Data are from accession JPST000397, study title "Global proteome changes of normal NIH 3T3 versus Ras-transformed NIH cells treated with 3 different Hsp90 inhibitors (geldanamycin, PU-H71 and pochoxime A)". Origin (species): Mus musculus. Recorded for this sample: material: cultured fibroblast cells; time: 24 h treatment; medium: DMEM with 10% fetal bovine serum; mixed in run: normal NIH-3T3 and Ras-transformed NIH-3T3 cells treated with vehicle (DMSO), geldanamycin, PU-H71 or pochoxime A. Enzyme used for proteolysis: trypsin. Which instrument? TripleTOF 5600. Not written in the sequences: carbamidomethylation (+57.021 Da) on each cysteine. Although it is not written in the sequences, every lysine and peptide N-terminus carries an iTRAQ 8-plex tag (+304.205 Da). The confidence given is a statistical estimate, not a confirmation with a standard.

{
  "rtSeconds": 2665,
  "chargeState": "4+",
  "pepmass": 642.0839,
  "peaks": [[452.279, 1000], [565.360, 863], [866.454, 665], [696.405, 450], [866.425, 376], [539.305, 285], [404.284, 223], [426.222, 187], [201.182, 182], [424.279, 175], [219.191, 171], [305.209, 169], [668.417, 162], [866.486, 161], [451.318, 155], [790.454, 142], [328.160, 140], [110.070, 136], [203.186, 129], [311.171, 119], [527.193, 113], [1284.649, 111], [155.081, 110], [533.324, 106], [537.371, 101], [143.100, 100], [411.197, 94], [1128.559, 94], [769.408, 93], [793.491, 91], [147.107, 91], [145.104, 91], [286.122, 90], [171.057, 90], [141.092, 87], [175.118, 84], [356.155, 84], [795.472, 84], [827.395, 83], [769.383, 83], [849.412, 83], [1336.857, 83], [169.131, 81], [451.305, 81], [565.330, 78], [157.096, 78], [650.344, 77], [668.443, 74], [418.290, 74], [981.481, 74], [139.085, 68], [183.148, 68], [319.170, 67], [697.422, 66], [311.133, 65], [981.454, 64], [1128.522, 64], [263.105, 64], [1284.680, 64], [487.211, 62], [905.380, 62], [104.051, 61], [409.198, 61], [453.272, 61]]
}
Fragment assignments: [(104.051, "M immonium"), (110.070, "H immonium"), (157.096, "int. GV"), (175.118, "y1"), (356.155, "int. PSGN"), (409.198, "y3-NH3"), (424.279, "a1"), (426.222, "y3"), (452.279, "b1"), (537.371, "a2"), (539.305, "y4"), (565.360, "b2"), (650.344, "y5-H2O"), (668.417, "a3"), (696.405, "b3"), (769.383, "y6"), (795.472, "b4"), (849.412, "y7-NH3"), (866.454, "y7"), (981.481, "y8"), (1128.559, "y9"), (1284.649, "y11")]
Top candidate: FIMVPSGNMGVFDPTEIHNR
Certainty: fairly high, 90%
Competing matches: none
Modifications: only the fixed ones | Formula: C107[13C]7H177N30[15N]O32S2 | Theoretical neutral mass: 2564.2823 Da | Mass error: +9.4 ppm | Explained intensity: 53% | Backbone bonds with an ion: 12 of 19 | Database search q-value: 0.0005 | Protein match: Protein cornichon homolog 4 (Cnih4, Q9CX13) | Protein positions: 85-104 | Precursor neutral mass: 2564.306 Da | Stretches of unproven order: P5-M9, G10-V11, T15-E16, H18-N19